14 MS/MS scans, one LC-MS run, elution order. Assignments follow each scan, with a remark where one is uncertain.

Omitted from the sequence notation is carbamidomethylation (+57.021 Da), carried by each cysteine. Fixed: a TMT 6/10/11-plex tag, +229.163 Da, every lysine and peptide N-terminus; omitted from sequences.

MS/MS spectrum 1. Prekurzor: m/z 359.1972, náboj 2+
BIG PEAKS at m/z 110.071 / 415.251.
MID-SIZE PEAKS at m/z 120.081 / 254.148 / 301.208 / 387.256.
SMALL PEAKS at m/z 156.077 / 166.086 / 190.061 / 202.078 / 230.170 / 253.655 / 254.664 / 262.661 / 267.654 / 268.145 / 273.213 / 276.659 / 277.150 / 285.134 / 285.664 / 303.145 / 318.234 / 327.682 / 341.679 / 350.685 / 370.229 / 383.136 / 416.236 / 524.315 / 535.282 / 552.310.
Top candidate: none found

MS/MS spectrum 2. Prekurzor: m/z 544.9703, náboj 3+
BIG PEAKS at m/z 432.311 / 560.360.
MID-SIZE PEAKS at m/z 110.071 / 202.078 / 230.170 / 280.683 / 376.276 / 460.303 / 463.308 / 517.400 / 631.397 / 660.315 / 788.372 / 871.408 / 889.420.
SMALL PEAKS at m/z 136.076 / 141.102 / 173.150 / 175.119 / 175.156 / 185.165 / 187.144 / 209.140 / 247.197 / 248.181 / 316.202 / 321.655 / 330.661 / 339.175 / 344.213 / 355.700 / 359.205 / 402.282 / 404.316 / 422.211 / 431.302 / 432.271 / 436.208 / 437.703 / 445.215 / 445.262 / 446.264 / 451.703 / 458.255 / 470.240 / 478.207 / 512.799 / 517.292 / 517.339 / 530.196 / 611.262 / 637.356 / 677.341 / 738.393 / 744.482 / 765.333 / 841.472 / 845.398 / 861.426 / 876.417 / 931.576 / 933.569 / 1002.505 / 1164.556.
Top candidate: NGGSDQTIAPSK 99%
Error: +0.4 ppm; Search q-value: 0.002
Ions assigned:
560.360 y3
230.170 cleaved tag
631.397 y4
889.420 b7
660.315 b5
463.308 y2
280.683 y3(2+)
871.408 b7-H2O
788.372 b6
376.276 y1
861.426 a7
458.255 b3
344.213 b1
744.482 y5
316.202 y4(2+)
1002.505 b8

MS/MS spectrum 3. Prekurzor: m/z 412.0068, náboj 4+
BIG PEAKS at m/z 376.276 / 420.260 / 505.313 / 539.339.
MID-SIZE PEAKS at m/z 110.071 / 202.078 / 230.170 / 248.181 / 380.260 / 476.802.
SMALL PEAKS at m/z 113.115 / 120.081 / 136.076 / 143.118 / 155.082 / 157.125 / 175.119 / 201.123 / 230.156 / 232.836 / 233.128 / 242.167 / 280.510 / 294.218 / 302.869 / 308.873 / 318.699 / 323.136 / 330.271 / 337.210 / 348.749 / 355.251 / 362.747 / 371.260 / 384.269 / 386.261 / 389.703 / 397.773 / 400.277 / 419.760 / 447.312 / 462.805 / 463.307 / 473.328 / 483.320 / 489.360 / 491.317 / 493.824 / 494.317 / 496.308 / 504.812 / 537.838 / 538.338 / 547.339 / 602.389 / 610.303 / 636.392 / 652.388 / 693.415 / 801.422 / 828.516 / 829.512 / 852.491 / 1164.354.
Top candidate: KHDLGPYK 95%
Error: +0.8 ppm; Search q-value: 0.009
Ions assigned:
420.260 b3(2+)
505.313 b5(2+)
376.276 y1
539.339 y2
230.170 cleaved tag
110.071 imm. H
476.802 b4(2+)
362.747 b2(2+)
636.392 y3
280.510 b3(3+)
318.699 y3(2+)
337.210 b5(3+)
693.415 y4
242.167 b2(3+)
136.076 imm. Y
155.082 int GP
294.218 b1(2+)
496.308 b5-H2O(2+)

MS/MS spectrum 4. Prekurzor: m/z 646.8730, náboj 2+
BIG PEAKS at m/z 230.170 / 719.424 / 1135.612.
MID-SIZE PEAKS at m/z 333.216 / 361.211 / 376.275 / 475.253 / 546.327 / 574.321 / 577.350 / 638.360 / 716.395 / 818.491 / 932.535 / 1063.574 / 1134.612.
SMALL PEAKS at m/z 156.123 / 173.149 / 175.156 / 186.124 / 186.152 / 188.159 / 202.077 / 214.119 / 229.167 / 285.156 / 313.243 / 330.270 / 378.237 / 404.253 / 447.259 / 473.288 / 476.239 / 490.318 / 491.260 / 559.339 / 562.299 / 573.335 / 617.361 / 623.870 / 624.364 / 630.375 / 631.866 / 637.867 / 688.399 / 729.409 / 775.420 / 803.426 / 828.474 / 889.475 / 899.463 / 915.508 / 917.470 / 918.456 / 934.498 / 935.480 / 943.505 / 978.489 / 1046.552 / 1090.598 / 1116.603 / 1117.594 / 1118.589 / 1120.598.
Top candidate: MNVAASNK 85%; alternatively something unlisted 15%
Error: -0.7 ppm; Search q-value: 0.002
Ions assigned:
230.170 cleaved tag
719.424 y5
475.253 b2
574.321 b3
932.535 y7
361.211 b1
577.350 y3
638.360 precursor-NH3(2+)
716.395 b5
546.327 a3
333.216 a1
376.275 y1
818.491 y6
490.318 y2
803.426 b6
637.867 precursor-H2O(2+)
917.470 b7
447.259 a2
915.508 y7-NH3
688.399 a5
186.124 int NV-CO
473.288 y2-NH3
899.463 b7-H2O
889.475 a7
285.156 int NVA
559.339 y3-H2O
630.375 y4-H2O
214.119 int NV

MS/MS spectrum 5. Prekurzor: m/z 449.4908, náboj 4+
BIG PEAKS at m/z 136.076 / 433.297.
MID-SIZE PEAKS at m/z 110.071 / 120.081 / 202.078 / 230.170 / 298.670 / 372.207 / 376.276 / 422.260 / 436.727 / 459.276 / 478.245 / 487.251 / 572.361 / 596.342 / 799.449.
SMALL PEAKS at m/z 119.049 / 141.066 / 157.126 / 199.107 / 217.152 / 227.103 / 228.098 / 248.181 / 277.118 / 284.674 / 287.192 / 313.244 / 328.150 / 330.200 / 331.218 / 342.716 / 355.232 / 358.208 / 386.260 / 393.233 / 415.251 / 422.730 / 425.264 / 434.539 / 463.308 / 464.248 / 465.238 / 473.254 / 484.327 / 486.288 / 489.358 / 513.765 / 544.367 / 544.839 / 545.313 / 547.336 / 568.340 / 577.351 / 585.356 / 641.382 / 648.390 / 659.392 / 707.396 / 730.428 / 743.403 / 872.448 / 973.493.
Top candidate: TQHFETPEYGK 95%
Error: -0.7 ppm; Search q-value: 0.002
Ions assigned:
136.076 imm. Y
433.297 y2
459.276 b2
436.727 b5(2+)
376.276 y1
110.071 imm. H
230.170 cleaved tag
478.245 b6-H2O(2+)
487.251 b6(2+)
120.081 imm. F
298.670 b3(2+)
372.207 b4(2+)
227.103 int PE
199.107 int TP
568.340 a3
743.403 b4
872.448 b5
331.218 b1
707.396 y4-H2O
973.493 b6
328.150 int ETP
217.152 y2(2+)
277.118 int FE

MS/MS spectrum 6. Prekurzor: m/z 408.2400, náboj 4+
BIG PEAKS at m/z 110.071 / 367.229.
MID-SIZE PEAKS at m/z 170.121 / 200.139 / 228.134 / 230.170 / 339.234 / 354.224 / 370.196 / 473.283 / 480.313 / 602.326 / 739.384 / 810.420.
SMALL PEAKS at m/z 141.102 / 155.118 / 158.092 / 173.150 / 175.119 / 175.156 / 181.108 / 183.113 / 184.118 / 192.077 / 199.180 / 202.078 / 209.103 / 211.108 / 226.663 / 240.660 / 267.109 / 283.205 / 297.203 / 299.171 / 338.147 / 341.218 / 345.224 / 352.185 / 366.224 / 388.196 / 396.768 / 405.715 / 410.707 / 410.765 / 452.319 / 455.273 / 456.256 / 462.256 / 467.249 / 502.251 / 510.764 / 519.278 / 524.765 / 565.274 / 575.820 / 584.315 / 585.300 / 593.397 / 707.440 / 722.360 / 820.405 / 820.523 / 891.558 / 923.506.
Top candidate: HLINIAHEQGLR 99%
Error: -0.3 ppm; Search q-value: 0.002
Ions assigned:
367.229 b1
110.071 imm. H
480.313 b2
602.326 y5
810.420 y7
200.139 int IN-CO
739.384 y6
370.196 y6(2+)
230.170 cleaved tag
473.283 y4
354.224 b4(2+)
228.134 int IN
339.234 a1
184.118 b1(2+)
175.119 y1
345.224 y3
405.715 y7(2+)
707.440 b4
209.103 int AH
456.256 y4-NH3
519.278 y9(2+)
593.397 b3
584.315 y5-H2O
452.319 a2
158.092 y1-NH3
462.256 y8(2+)
240.660 b2(2+)
410.765 b5(2+)
181.108 int AH-CO
891.558 b6
923.506 y8
299.171 int NIA
510.764 y9-NH3(2+)
267.109 int HE
338.147 int AHE
297.203 b3(2+)
575.820 y10(2+)
722.360 y6-NH3
585.300 y5-NH3
820.523 b5
341.218 int LIN
455.273 y4-H2O

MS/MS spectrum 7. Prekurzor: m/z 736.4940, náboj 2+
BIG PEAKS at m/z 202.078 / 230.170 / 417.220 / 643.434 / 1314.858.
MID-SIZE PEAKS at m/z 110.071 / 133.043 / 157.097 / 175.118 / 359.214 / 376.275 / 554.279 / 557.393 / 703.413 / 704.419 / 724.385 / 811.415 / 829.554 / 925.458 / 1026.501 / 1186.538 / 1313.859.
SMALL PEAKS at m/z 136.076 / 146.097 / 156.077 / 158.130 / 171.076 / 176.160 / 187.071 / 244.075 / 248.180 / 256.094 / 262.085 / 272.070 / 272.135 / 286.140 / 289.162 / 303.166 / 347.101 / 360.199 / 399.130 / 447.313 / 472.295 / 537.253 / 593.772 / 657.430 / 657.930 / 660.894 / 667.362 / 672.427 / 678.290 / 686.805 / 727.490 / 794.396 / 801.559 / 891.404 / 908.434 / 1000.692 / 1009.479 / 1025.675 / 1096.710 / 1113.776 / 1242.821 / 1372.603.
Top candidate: ELKPVAK 35%; alternatively something unlisted 65%
Ions assigned:
230.170 cleaved tag
643.434 y4
829.554 b3
376.275 y1
557.393 y6(2+)
359.214 b1
447.313 y2
801.559 a3
1113.776 y6
472.295 b2
1000.692 y5
727.490 precursor-H2O(2+)
1025.675 b5
1096.710 b6

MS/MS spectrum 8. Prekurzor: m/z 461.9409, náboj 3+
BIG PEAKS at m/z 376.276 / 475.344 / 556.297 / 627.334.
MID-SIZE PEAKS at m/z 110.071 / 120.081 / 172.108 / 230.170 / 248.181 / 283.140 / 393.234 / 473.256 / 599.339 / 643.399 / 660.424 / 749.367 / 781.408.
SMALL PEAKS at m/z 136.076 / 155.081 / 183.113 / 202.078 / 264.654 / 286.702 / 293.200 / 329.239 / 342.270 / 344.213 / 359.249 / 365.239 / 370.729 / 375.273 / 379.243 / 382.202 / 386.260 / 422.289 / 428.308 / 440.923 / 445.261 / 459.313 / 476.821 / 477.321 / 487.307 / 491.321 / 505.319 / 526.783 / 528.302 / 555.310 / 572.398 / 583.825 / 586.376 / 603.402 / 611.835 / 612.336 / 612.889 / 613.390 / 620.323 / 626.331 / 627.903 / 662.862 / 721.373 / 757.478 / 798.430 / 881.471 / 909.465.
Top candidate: YYAPGQVK 95%
Error: +3.2 ppm; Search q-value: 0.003
Ions assigned:
627.334 b3
376.276 y1
556.297 b2
475.344 y2
230.170 cleaved tag
393.234 b1
660.424 y4
643.399 y4-NH3
599.339 a3
781.408 b5
283.140 int PGQ
528.302 a2
155.081 int PG
586.376 y3-NH3
136.076 imm. Y
603.402 y3
365.239 a1
370.729 y5-NH3(2+)
909.465 b6
881.471 a6
379.243 y5(2+)
757.478 y5
359.249 y1-NH3

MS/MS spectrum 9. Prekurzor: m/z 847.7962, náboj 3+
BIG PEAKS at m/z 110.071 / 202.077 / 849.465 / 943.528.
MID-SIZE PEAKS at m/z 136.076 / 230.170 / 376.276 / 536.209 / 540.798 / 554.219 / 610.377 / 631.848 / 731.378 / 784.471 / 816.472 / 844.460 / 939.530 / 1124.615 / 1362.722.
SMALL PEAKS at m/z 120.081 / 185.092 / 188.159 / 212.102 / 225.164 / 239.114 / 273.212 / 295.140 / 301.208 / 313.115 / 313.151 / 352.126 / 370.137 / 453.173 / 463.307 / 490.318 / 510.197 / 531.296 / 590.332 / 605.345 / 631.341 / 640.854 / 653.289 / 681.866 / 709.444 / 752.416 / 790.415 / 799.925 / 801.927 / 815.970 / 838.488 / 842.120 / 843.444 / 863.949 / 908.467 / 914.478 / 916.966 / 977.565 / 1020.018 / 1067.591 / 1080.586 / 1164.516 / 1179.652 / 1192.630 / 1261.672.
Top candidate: ATEAELVHVTHGQTEVFSK 50%; alternatively ATEAEIVHVTHGQTEVFSK 50%
Ions assigned for the first candidate:
849.465 y13(2+)
110.071 imm. H
943.528 b7
844.460 b6
540.798 b8(2+)
1124.615 y8
230.170 cleaved tag
731.378 b5
610.377 y3
939.530 y6
376.276 y1
631.848 b10-H2O(2+)
1362.722 y10
463.307 y2
631.341 y9(2+)
120.081 imm. F
590.332 b9(2+)
709.444 y4
1080.586 b8
640.854 b10(2+)
1261.672 y9
838.488 y5
916.966 b15(2+)
1067.591 y7
842.120 precursor-NH3(3+)
681.866 y10(2+)
531.296 b3
301.208 b1
908.467 b15-NH3(2+)
239.114 int TH
799.925 y12(2+)
843.444 b14-H2O(2+)
273.212 a1
801.927 b13(2+)
1179.652 b9

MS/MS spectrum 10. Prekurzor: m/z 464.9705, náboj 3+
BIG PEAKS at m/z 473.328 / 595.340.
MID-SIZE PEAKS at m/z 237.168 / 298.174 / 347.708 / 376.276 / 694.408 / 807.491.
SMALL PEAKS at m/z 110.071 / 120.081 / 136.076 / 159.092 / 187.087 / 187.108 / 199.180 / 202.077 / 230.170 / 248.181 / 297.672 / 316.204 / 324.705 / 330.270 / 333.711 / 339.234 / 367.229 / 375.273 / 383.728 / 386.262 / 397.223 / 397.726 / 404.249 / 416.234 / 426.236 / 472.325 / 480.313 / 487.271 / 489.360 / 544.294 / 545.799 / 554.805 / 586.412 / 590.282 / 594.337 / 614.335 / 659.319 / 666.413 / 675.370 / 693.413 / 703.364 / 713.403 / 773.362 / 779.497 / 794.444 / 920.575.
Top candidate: HIDVLIPK 95%
Error: -0.7 ppm; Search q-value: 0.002
Ions assigned:
473.328 y2
595.340 b3
694.408 b4
298.174 b3(2+)
807.491 b5
376.276 y1
237.168 y2(2+)
347.708 b4(2+)
230.170 cleaved tag
367.229 b1
110.071 imm. H
480.313 b2
779.497 a5
586.412 y3
666.413 a4
404.249 b5(2+)
339.234 a1
920.575 b6

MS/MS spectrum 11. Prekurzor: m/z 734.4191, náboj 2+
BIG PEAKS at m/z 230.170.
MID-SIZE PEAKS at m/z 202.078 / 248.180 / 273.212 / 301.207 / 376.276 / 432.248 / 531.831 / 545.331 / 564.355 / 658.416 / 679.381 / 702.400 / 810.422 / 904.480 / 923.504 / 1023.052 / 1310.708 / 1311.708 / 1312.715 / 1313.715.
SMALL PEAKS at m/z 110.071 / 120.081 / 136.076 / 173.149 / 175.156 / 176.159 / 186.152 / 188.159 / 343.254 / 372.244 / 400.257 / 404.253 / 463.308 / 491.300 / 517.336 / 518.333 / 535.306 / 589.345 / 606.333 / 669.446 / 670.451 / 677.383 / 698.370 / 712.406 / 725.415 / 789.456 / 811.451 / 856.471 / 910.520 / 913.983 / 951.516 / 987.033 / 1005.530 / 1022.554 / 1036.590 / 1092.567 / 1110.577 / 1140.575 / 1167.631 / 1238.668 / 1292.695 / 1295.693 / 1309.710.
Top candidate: AMILMDTSK 99%
Error: -0.4 ppm; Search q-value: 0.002
Ions assigned:
230.170 cleaved tag
432.248 b2
545.331 b3
301.207 b1
376.276 y1
564.355 y3
923.504 y6
904.480 b6
658.416 b4
810.422 y5
679.381 y4
273.212 a1
1167.631 y8
1036.590 y7
463.308 y2
517.336 a3
789.456 b5
404.253 a2
725.415 precursor-H2O(2+)
1005.530 b7
1092.567 b8

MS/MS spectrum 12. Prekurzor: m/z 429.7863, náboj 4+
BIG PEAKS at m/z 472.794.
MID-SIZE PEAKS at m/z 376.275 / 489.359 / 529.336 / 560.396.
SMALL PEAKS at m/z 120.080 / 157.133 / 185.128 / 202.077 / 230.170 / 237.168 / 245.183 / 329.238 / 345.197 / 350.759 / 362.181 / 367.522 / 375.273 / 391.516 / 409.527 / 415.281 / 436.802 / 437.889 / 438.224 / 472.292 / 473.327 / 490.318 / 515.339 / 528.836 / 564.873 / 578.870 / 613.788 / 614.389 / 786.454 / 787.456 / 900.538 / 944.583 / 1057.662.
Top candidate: KIEDLVALK 98%
Error: -0.3 ppm; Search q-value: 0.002
Ions assigned:
472.794 b4(2+)
376.275 y1
529.336 b5(2+)
560.396 y3
489.359 y2
578.870 b6(2+)
230.170 cleaved tag
614.389 b7(2+)
157.133 int AL-CO
415.281 b3(2+)
245.183 y2(2+)
350.759 b2(2+)
944.583 b4
1057.662 b5
185.128 int AL

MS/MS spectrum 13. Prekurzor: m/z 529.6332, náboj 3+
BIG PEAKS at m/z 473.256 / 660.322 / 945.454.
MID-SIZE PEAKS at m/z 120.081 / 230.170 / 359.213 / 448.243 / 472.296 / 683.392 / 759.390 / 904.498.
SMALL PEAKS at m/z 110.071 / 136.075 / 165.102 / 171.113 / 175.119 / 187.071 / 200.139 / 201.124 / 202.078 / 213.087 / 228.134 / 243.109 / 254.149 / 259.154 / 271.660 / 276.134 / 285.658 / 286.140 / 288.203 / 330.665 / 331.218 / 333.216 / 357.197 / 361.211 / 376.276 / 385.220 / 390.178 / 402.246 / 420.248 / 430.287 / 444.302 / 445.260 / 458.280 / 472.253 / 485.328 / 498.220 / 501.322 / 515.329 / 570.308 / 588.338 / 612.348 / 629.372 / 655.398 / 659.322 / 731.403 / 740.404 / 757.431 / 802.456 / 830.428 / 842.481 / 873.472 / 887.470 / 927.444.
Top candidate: ENPLFQNLNLR 99%
Error: -0.1 ppm; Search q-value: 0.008
Ions assigned:
473.256 b2
359.213 b1
120.081 imm. F
904.498 y7
230.170 cleaved tag
683.392 b4
757.431 y6
629.372 y5
331.218 a1
655.398 a4
175.119 y1
515.329 y4
570.308 b3
740.404 y6-NH3
402.246 y3
228.134 int NL
445.260 a2
276.134 int FQ
472.253 int NPLF
887.470 y7-NH3
200.139 int NL-CO
385.220 y3-NH3
612.348 y5-NH3
390.178 int FQN
243.109 int QN
288.203 y2

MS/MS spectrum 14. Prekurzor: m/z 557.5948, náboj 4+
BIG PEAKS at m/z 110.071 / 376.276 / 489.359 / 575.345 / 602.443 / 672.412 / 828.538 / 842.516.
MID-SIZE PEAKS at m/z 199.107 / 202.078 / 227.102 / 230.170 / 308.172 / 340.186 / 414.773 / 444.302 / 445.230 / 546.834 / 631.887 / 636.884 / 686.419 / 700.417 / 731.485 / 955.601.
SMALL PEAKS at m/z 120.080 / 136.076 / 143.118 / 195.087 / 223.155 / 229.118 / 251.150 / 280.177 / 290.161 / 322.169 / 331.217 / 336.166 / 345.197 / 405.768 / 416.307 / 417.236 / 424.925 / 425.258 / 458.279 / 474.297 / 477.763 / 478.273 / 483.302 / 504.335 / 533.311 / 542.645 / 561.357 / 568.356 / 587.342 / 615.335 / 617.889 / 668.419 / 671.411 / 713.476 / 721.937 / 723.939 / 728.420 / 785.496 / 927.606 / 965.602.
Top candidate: TIIDLGIHGLHPELIK 99%
Error: -0.2 ppm; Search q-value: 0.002
Ions assigned:
110.071 imm. H
672.412 b4
376.276 y1
602.443 y3
489.359 y2
842.516 b6
575.345 b9(2+)
828.538 y5
227.102 int PE
444.302 b2
308.172 int GIH
731.485 y4
230.170 cleaved tag
199.107 int PE-CO
636.884 y9(2+)
955.601 b7
546.834 b8(2+)
631.887 b10(2+)
700.417 b11(2+)
445.230 int HGLH
414.773 y5(2+)
340.186 int PEL
785.496 b5
331.217 b1
721.937 y11(2+)
195.087 int HG
568.356 y8(2+)
713.476 y4-H2O
425.258 y9(3+) isotope
965.602 y6
483.302 y6(2+)
474.297 y6-H2O(2+)
927.606 a7
229.118 int ID
251.150 int IH
542.645 b13(3+)
405.768 y5-H2O(2+)
416.307 a2
424.925 y9(3+)
223.155 int IH-CO

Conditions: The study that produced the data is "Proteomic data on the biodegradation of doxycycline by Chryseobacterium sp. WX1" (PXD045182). Taxon: Chryseobacterium sp. P567. Peptides were generated by digestion with trypsin. Precursors were fragmented using HCD; instrument: Orbitrap Exploris 480.